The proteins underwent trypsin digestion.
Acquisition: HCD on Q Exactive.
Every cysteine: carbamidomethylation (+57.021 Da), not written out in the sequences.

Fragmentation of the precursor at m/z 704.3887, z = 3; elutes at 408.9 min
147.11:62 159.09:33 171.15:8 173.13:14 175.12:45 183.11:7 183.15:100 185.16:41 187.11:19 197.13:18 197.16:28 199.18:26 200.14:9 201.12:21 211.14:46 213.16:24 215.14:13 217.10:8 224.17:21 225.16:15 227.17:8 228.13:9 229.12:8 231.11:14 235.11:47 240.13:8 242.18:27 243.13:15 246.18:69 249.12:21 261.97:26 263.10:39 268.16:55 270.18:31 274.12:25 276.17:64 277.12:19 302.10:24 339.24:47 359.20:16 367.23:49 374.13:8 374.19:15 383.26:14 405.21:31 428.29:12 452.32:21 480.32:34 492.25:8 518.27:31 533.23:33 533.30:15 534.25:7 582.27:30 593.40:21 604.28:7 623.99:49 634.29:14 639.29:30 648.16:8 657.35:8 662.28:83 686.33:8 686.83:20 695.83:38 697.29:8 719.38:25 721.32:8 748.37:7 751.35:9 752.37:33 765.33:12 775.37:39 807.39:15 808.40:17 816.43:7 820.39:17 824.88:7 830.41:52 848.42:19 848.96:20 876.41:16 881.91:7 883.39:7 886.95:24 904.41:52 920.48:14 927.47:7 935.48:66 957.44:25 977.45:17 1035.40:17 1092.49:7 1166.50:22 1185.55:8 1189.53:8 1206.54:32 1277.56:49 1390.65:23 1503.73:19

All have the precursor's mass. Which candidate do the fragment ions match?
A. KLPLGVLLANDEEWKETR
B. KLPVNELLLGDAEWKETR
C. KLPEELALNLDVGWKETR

A: KLPLGVLLANDEEWKETR. Matched b and y ions: 21 for A, 10 for B and 9 for C.

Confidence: 0.99
Labelled peaks: Imm-W (159.09); y1 (175.12); b2-H2O (224.17); b2-NH3 (225.16); b2 (242.18); int PLG (268.16); int LGV (270.18); y2 (276.17); b3 (339.24); int PLGV (367.23); int LGVL (383.26); y3 (405.21); b4 (452.32); int PLGVL (480.32); y4 (533.30); int PLGVLL (593.40); y16^3+ (623.99); y10^2+ (639.29); y11-H2O^2+ (686.83); y11^2+ (695.83); y5 (719.38); y12^2+ (752.37); y14^2+ (830.41); y6 (848.42); y15^2+ (886.95); y16^2+ (935.48); y7 (977.45); y8 (1092.49); y9 (1206.54); y10 (1277.56); y11 (1390.65); y12 (1503.73)
Another precursor seems to contribute: FRGGDELEFDFESVDLHVNDMDVK, charge 4, m/z 704.07; its peaks: y1 (147.11); y2 (246.18); y4 (492.25); b6 (662.28); b7 (775.37); b8 (904.41); y8 (957.44); b10 (1166.50); y10 (1185.55)